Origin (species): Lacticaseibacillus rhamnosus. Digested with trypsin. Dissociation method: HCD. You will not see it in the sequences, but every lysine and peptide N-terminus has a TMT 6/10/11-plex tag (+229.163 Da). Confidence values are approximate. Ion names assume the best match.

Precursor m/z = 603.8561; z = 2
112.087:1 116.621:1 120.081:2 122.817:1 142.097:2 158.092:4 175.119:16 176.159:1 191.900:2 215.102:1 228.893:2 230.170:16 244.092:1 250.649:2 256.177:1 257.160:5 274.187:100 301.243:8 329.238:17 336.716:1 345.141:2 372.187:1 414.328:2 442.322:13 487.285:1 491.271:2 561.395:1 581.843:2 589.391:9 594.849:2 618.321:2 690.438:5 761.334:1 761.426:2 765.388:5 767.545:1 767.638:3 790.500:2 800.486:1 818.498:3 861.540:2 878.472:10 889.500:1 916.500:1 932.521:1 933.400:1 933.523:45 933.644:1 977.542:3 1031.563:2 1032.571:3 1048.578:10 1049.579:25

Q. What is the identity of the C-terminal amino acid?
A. That is arginine (R).

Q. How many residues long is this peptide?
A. It contains 8 residues.

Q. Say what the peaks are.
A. y1 +R = 175.119, y2 +V = 274.187, y5 +TQD = 618.321, y6 +F = 765.388, y7 +I = 878.472, b1 +V = 329.238, b2 +I = 442.322, b3 +F = 589.391, b4 +T = 690.438, b5 +Q = 818.498, b6 +D = 933.523, y1-17 = 158.092, y2-18 = 256.177, y2-17 = 257.160, y3-17 = 372.187, b5-18 = 800.486, b6-17 = 916.500, a1 = 301.243, a2 = 414.328, a3 = 561.395, a5 = 790.500, parent-18(2+) = 594.849, internal DV = 215.102, internal QD = 244.092, internal TQD = 345.141, immonium R-17 = 112.087, immonium F = 120.081, tag ion = 230.170

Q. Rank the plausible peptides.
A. VIFTQDVR
Probability correct: 0.99

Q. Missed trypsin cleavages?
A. The peptide contains none.

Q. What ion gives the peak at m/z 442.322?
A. The peak at m/z 442.322 is b2: the first 2 residues (VI), charge 1+.

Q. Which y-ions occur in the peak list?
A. y1, y2, y5, y6 and y7.